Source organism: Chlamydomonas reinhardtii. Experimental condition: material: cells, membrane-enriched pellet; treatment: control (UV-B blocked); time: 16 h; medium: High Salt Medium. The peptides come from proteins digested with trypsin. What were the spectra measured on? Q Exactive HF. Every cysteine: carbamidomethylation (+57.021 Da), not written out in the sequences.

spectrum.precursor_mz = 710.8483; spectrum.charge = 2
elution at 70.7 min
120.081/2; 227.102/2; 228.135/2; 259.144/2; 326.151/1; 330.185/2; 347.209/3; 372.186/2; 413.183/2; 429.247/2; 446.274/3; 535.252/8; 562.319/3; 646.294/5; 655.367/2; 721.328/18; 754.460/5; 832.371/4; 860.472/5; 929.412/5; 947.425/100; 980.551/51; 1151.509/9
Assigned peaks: 372.186 y4, 535.252 y5, 721.328 y6, 947.425 y8, 1151.509 y10, 832.371 y7-H2O, 929.412 y8-H2O, 227.102 int PE, 228.135 int GLG, 413.183 int PEW, 120.081 F immonium
Hits:
  VGLGFPEWYD[Dehydrated]AGK - low
Measured neutral mass: 1419.682 Da